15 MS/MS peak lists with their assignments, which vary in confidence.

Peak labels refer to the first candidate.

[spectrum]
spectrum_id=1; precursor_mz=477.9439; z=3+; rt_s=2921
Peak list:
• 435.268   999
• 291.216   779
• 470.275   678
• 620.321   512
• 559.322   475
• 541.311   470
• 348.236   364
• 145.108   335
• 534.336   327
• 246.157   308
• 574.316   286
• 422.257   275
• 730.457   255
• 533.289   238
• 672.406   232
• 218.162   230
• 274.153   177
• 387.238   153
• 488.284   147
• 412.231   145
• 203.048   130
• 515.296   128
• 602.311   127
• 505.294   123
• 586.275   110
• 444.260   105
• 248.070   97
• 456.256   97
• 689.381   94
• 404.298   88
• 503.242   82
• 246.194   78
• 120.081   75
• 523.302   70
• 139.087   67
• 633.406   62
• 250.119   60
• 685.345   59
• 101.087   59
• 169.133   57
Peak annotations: 291.216 is y1; 422.257 is y2; 523.302 is y3; 689.381 is y5; 274.153 is b1; 387.238 is b2; 488.284 is b3; 559.322 is b4; 672.406 is b5; 505.294 is y3-H2O; 574.316 is y4-H2O; 470.275 is b3-H2O; 541.311 is b4-H2O; 246.157 is a1; 145.108 is whole tag
ID: (+144.10)-EITALAPS(-18.01)TMK(+144.10) [low]; or (+144.10)-EITALAPST(-18.01)MK(+144.10) [very low]

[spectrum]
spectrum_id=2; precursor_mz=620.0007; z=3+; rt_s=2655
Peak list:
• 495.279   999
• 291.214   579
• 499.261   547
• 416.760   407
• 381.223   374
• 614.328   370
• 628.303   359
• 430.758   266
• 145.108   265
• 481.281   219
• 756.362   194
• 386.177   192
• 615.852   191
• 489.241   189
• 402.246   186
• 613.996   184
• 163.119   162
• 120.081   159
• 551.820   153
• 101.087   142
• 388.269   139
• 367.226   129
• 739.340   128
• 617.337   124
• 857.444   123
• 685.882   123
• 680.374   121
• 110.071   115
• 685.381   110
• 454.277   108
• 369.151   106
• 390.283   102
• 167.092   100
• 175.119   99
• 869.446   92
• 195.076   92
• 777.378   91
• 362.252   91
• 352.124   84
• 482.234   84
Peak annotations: 175.119 is y1; 386.177 is y3; 499.261 is y4; 628.303 is y5; 756.362 is y6; 869.446 is y7; 685.381 is y10 2+; 489.241 is b3; 381.223 is b4 2+; 430.758 is b5 2+; 495.279 is b6 2+; 551.820 is b7 2+; 615.852 is b8 2+; 680.374 is b9 2+; 369.151 is y3-NH3; 482.234 is y4-NH3; 739.340 is y6-NH3; 613.996 is precursor-H2O 3+; 614.328 is precursor-NH3 3+; 402.246 is int. EK(+144.10); 145.108 is whole tag; 685.882 is y10 2+ M+1
ID: (+144.10)-TNEK(+144.10)VELQELND(-18.01)R [high]
Matched intensity: 64%
Cleavages seen: 9 of 12

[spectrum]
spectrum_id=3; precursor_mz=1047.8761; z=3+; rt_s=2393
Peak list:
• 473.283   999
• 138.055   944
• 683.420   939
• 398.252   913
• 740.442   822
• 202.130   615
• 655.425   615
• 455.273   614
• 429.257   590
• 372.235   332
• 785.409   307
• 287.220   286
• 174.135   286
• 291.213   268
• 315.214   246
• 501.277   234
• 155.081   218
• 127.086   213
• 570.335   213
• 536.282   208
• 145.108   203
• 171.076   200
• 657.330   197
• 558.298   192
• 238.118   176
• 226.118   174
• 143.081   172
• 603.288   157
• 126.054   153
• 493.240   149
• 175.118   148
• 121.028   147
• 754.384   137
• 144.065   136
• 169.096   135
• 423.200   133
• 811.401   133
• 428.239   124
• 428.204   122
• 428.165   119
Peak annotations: 175.118 is y1; 501.277 is y5; 558.298 is y6; 785.409 is y16 2+; 202.130 is b1; 315.214 is b2; 473.283 is b4; 570.335 is b5; 683.420 is b6; 740.442 is b7; 398.252 is b3-H2O; 455.273 is b4-H2O; 174.135 is a1; 287.220 is a2; 655.425 is a6; 127.086 is int. GP-CO; 143.081 is int. P(+15.99)G-CO; 155.081 is int. GP; 169.096 is int. PA; 171.076 is int. P(+15.99)G; 226.118 is int. GPA; 145.108 is whole tag
ID: (+144.10)-GLTGPIGPPGPAGAP(+15.99)GDK(+144.10)GESGPSGPAGPTGAR [very low]; or (+144.10)-GLTGPIGPP(+15.99)GPAGAPGDK(+144.10)GESGPSGPAGPTGAR [very low]

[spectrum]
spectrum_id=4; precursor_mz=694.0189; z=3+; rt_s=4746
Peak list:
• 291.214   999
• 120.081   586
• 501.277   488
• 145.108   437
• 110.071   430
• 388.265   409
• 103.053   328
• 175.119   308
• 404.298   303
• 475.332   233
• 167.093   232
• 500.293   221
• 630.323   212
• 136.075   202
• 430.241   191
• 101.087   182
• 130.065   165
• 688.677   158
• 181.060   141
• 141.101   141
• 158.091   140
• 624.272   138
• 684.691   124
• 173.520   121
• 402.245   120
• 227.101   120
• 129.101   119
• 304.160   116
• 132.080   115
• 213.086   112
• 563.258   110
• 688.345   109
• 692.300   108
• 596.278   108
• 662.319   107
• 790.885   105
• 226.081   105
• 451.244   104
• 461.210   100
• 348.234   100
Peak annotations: 175.119 is y1; 563.258 is y4; 692.300 is y5; 501.277 is b3; 630.323 is b4; 158.091 is y1-NH3; 688.345 is precursor-NH3 3+; 145.108 is whole tag; 688.677 is precursor-NH3 3+ M+1
ID: (+144.10)-LQDEIQNMK(+144.10)EE(+57.02)MAR [very low]; or (+144.10)-LQDEIQNMK(+144.10)EEM(+57.02)AR [very low]

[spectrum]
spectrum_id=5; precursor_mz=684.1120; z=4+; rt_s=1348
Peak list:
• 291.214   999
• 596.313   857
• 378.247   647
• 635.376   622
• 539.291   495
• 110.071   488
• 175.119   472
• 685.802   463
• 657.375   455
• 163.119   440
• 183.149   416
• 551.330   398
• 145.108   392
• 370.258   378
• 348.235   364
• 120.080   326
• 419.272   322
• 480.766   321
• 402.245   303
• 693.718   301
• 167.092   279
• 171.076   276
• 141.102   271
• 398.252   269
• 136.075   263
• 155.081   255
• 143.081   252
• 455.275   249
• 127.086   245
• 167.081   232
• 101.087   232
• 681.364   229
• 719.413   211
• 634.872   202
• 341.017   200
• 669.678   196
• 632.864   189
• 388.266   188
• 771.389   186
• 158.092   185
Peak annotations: 175.119 is y1; 539.291 is y5; 596.313 is y6; 480.766 is y10 2+; 398.252 is b3; 455.275 is b4; 158.092 is y1-NH3; 370.258 is a3; 110.071 is immonium H; 145.108 is whole tag
ID: (+144.10)-GPVGPSGPPGK(+144.10)DGTSGHPGPIGPP(+15.99)GPR [very low]

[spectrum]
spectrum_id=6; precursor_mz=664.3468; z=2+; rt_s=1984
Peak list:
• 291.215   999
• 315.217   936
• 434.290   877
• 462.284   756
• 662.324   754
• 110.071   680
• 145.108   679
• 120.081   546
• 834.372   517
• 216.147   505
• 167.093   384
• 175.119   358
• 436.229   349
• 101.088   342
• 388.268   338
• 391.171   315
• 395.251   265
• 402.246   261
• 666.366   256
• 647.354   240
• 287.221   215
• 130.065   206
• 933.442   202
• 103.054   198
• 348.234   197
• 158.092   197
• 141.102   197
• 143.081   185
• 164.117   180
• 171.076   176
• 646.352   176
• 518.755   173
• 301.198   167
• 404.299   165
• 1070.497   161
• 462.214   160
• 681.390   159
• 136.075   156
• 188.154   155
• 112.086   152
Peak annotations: 175.119 is y1; 436.229 is y3; 662.324 is y5; 834.372 is y6; 933.442 is y7; 1070.497 is y8; 395.251 is b2; 666.366 is b4; 158.092 is y1-NH3; 110.071 is immonium H; 112.086 is immonium R-NH3; 120.081 is immonium F; 145.108 is whole tag
ID: (+144.10)-LHVD(+57.02)PENFR [high]
Matched intensity: 37%
Cleavages seen: 6 of 8

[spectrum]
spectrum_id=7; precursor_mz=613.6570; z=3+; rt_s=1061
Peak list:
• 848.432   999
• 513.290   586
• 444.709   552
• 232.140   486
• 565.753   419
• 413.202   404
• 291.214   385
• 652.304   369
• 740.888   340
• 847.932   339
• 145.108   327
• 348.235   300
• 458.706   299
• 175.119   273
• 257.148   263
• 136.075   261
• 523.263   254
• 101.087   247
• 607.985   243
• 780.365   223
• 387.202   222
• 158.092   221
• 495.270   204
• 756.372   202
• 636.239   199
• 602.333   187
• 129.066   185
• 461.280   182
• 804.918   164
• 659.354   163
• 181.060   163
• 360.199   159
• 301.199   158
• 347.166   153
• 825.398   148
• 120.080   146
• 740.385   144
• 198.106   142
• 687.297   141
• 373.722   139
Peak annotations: 291.214 is y1; 740.385 is y10 2+; 232.140 is b1; 360.199 is b2; 523.263 is b3; 652.304 is b4; 780.365 is b5; 495.270 is a3; 607.985 is precursor-NH3 3+; 136.075 is immonium Y; 145.108 is whole tag
ID: (+144.10)-SQYEQLAE(+57.02)QNRK(+144.10) [low]

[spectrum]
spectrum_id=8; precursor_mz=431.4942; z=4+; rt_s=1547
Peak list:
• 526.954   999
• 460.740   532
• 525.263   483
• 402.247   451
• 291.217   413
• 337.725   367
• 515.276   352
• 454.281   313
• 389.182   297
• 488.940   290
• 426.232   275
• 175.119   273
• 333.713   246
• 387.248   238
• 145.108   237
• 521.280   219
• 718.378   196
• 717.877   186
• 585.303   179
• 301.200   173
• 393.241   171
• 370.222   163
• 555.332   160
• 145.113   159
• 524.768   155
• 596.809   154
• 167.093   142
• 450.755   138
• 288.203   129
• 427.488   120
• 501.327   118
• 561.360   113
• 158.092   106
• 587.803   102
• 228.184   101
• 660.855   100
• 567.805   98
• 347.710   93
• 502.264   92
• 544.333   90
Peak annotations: 175.119 is y1; 561.360 is y3; 337.725 is y4 2+; 402.247 is y5 2+; 450.755 is y6 2+; 515.276 is y7 2+; 596.809 is y8 2+; 488.940 is y9 3+; 347.710 is b3 2+; 460.740 is b5 2+; 525.263 is b6 2+; 158.092 is y1-NH3; 544.333 is y3-NH3; 393.241 is y5-H2O 2+; 587.803 is y8-H2O 2+; 387.248 is int. NK(+144.10); 145.108 is whole tag
ID: (+144.10)-NK(+144.10)YED(-18.01)EINK(+144.10)R [moderate]; or (+144.10)-NK(+144.10)YE(-18.01)DEINK(+144.10)R [very low]

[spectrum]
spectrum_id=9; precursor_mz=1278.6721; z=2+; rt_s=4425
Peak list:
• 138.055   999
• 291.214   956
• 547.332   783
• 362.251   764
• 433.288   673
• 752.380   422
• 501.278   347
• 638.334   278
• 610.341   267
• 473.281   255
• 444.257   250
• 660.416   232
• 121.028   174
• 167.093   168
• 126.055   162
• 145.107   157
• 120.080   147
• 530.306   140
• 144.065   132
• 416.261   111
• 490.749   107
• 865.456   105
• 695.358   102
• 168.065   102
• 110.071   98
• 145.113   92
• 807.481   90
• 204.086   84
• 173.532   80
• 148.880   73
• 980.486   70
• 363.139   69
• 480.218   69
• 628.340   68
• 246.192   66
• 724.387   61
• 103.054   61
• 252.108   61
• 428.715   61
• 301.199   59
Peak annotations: 291.214 is y1; 362.251 is y2; 433.288 is y3; 547.332 is y4; 660.416 is y5; 807.481 is y6; 444.257 is b3; 638.334 is b4; 752.380 is b5; 865.456 is b6; 980.486 is b7; 530.306 is y4-NH3; 416.261 is a3; 610.341 is a4; 724.387 is a5; 110.071 is immonium H; 120.080 is immonium F
ID: (+144.10)-LGEH(+57.02)NIDVLEGNEQFINAAK(+144.10) [low]; or (+144.10)-LGE(+57.02)HNIDVLEGNEQFINAAK(+144.10) [very low]

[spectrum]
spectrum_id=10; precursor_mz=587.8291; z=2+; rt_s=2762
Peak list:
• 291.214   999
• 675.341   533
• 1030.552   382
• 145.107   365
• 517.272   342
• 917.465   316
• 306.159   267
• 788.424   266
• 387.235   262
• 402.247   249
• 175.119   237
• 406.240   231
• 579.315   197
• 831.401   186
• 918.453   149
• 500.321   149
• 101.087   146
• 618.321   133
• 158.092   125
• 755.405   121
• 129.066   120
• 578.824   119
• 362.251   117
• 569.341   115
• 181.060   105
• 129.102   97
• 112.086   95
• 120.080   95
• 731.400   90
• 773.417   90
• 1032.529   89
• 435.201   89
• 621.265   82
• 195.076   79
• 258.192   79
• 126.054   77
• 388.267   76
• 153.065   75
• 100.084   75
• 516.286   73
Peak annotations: 175.119 is y1; 402.247 is y3; 675.341 is y5; 788.424 is y6; 917.465 is y7; 258.192 is b1; 387.235 is b2; 500.321 is b3; 773.417 is b5; 158.092 is y1-NH3; 569.341 is b4-H2O; 755.405 is b5-H2O; 578.824 is precursor-H2O 2+; 579.315 is precursor-NH3 2+; 112.086 is immonium R-NH3; 145.107 is whole tag
ID: (+144.10)-IEISE(+57.02)LNR [moderate]

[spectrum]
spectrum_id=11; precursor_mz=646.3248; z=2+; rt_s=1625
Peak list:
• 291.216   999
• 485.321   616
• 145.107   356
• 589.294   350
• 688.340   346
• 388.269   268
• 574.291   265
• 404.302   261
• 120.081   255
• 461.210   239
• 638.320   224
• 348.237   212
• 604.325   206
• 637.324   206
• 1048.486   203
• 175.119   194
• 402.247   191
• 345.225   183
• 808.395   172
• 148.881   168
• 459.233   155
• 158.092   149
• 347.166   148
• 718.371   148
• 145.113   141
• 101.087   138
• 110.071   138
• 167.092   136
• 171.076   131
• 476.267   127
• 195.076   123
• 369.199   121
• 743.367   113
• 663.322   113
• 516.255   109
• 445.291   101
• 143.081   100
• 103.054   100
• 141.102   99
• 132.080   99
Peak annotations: 175.119 is y1; 347.166 is y2; 461.210 is y3; 574.291 is y4; 688.340 is y5; 1048.486 is y8; 345.225 is b2; 476.267 is b3; 604.325 is b4; 718.371 is b5; 158.092 is y1-NH3; 637.324 is precursor-H2O 2+
ID: (+144.10)-VTMQNLND(+57.02)R [high]
Matched intensity: 29%
Cleavages seen: 8 of 8

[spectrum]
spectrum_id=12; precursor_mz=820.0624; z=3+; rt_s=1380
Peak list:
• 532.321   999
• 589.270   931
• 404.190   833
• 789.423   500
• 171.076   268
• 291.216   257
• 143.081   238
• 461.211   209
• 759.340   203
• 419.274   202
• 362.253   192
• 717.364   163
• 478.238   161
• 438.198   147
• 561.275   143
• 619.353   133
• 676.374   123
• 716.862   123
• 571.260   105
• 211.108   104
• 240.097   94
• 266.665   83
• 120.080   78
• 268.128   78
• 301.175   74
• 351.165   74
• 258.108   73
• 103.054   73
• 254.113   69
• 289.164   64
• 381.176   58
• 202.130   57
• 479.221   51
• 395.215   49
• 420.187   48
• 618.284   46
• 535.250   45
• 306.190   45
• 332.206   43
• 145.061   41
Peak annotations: 291.216 is y1; 362.253 is y2; 419.274 is y3; 532.321 is y4; 266.665 is y4 2+; 619.353 is y5; 676.374 is y6; 789.423 is y7; 395.215 is y7 2+; 716.862 is y14 2+; 202.130 is b1; 289.164 is b2; 404.190 is b3; 461.211 is b4; 589.270 is b5; 759.340 is b7; 301.175 is y5-H2O 2+; 571.260 is b5-H2O; 561.275 is a5; 143.081 is int. P(+15.99)G-CO; 145.061 is int. GS; 171.076 is int. P(+15.99)G; 211.108 is int. PP(+15.99); 240.097 is int. P(+15.99)GS-H2O; 258.108 is int. P(+15.99)GS; 268.128 is int. P(+15.99)GP; 381.176 is int. P(+15.99)GPP(+15.99); 438.198 is int. P(+15.99)GPP(+15.99)G; 535.250 is int. P(+15.99)GPP(+15.99)GP; 120.080 is immonium F; 717.364 is y14 2+ M+1
ID: (+144.10)-GSDGQP(+15.99)GPP(+15.99)GPP(+15.99)GTAGFP(+15.99)GSP(+15.99)GAK(+144.10) [moderate]

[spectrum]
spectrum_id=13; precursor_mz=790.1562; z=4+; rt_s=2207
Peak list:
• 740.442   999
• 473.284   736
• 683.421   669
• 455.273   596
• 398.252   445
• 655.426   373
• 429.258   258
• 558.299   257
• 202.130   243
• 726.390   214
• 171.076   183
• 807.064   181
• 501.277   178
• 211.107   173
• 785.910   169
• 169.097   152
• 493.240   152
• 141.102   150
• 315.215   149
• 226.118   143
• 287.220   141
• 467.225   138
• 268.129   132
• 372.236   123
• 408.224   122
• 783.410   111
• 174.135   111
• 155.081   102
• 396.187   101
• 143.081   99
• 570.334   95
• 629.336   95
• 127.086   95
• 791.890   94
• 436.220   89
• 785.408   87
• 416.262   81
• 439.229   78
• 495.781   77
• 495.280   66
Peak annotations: 501.277 is y5; 558.299 is y6; 629.336 is y7; 726.390 is y8; 783.410 is y9; 785.408 is y16 2+; 202.130 is b1; 315.215 is b2; 416.262 is b3; 473.284 is b4; 570.334 is b5; 683.421 is b6; 740.442 is b7; 398.252 is b3-H2O; 455.273 is b4-H2O; 174.135 is a1; 287.220 is a2; 655.426 is a6; 127.086 is int. GP-CO; 141.102 is int. PA-CO; 143.081 is int. P(+15.99)G-CO; 155.081 is int. GP; 169.097 is int. PA; 171.076 is int. P(+15.99)G; 211.107 is int. PP(+15.99); 226.118 is int. GPA; 268.129 is int. GPP(+15.99); 396.187 is int. P(+15.99)GPAG; 436.220 is int. PP(+15.99)GPA; 467.225 is int. P(+15.99)GPAGA; 493.240 is int. PP(+15.99)GPAG
ID: (+144.10)-GLTGPIGPP(+15.99)GPAGAP(+15.99)GDK(+144.10)GESGPSGPAGPTGAR [very low]

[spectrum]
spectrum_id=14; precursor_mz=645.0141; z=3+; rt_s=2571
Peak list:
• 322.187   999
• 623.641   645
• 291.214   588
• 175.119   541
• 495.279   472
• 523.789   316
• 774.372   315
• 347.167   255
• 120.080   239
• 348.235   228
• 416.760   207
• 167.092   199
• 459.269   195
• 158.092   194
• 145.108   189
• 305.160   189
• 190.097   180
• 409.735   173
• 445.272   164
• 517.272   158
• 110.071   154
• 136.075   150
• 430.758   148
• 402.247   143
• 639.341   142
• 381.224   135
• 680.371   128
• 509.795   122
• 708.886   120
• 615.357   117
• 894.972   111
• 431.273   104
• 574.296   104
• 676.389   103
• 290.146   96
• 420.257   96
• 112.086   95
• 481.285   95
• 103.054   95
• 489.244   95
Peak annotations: 175.119 is y1; 290.146 is y2; 517.272 is y4; 774.372 is y6; 489.244 is b3; 381.224 is b4 2+; 430.758 is b5 2+; 523.789 is b6 2+; 708.886 is b9 2+; 158.092 is y1-NH3; 639.341 is precursor-NH3 3+; 615.357 is int. NEK(+144.10)V; 112.086 is immonium R-NH3; 145.108 is whole tag
ID: (+144.10)-TNEK(+144.10)VE(+57.02)LQELNDR [moderate]

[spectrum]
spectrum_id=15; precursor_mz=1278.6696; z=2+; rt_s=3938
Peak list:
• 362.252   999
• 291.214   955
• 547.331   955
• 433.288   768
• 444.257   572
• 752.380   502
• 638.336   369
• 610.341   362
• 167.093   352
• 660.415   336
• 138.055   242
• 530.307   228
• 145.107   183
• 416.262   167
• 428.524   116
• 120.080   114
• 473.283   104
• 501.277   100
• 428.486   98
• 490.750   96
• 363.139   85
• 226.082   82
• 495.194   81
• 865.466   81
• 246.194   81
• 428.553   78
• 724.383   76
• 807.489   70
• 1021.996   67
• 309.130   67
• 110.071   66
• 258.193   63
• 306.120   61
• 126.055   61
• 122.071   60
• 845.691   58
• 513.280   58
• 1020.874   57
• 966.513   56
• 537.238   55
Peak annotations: 291.214 is y1; 362.252 is y2; 433.288 is y3; 547.331 is y4; 660.415 is y5; 807.489 is y6; 258.193 is b1; 444.257 is b3; 638.336 is b4; 752.380 is b5; 865.466 is b6; 530.307 is y4-NH3; 416.262 is a3; 610.341 is a4; 724.383 is a5; 309.130 is int. H(+57.02)N; 495.194 is int. GEH(+57.02)N; 537.238 is int. H(+57.02)NID; 110.071 is immonium H; 120.080 is immonium F; 145.107 is whole tag
ID: (+144.10)-LGEH(+57.02)NIDVLEGNEQFINAAK(+144.10) [moderate]

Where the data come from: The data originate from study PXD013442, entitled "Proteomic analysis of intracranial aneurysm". Organism of origin: Homo sapiens. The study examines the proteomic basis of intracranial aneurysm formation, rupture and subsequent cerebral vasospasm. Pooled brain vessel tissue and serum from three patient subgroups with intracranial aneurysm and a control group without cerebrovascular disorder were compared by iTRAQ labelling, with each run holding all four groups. Sample conditions: material: brain vessel tissue; groups in itraq mix: control and three intracranial aneurysm subgroups (pooled). Peptides were produced with trypsin as the protease. Recorded with HCD fragmentation (instrument: LTQ Orbitrap).